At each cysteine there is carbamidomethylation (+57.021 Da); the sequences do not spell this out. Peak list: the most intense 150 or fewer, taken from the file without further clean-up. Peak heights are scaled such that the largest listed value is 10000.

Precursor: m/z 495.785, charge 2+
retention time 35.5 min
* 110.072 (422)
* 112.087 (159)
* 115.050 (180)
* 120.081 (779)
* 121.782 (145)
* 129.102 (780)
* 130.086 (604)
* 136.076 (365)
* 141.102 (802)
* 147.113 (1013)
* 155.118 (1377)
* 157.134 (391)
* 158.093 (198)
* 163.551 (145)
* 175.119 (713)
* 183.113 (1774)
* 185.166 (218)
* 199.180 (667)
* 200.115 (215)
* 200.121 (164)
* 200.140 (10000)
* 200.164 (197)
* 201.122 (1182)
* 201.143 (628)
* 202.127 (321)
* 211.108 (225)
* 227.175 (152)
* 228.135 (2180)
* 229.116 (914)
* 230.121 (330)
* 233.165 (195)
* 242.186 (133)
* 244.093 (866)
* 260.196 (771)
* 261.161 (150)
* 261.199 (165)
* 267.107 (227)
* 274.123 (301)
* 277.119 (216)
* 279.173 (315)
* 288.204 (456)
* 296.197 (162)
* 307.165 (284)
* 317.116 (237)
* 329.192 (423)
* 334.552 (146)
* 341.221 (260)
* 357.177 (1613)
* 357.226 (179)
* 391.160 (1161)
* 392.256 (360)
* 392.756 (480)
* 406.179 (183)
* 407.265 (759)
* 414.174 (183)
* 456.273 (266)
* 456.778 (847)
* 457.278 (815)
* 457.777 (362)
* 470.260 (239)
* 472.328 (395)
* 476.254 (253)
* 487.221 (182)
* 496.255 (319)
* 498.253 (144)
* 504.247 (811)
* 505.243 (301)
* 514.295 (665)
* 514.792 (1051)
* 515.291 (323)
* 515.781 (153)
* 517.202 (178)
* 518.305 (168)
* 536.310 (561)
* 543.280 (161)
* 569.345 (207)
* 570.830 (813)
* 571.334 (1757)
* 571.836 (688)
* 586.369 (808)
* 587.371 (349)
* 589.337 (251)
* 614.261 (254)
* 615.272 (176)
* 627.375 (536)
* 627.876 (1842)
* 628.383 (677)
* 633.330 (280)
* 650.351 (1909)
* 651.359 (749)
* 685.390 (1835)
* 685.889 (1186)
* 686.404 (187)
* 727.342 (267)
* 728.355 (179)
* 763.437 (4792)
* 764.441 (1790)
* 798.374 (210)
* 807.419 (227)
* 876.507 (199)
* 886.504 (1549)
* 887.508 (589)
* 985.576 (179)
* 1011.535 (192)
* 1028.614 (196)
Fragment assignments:
200.14	a2
763.44	y6
228.14	b2
650.35	y5
764.44	y6 isotope
357.18	int(INE)
391.16	int(NEF)
147.11	y1
244.09	int(NE)
504.25	int(INEF)
129.10	y1-H2O
120.08	imm(F)
260.20	y2
407.27	y3
651.36	y5 isotope
199.18	int(II-CO)
201.14	a2 isotope
130.09	y1-NH3
536.31	y4
633.33	y5-NH3
341.22	b3
470.26	int(IINE)
211.11	b2-NH3
277.12	int(EF)
233.17	int(FL-CO)
518.31	y4-H2O
261.20	y2 isotope
227.18	int(II)
261.16	int(FL)
242.19	y2-H2O
Call: NIINEFLK
Posterior probability: 0.99
Lower-ranked matches: none in contention
Theoretical neutral mass: 989.5546 Da
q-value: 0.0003
Another precursor seems to contribute: EHFAELAVNAILR, charge 3, m/z 494.94; its peaks: y1 175.12, b2 267.11, y2 288.20, y4 472.33, y5 586.37, b5 614.26, b6 727.34

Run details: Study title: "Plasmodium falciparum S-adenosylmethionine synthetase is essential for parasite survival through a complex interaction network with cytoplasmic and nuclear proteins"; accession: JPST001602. Sample details: organism: Plasmodium falciparum; strain: NF54; extract: streptavidin pull-down of biotinylated proteins; method: nanoLC-MS/MS Orbitrap Exploris 480 DDA positive mode. The digesting enzyme was trypsin. The fragmentation method was HCD.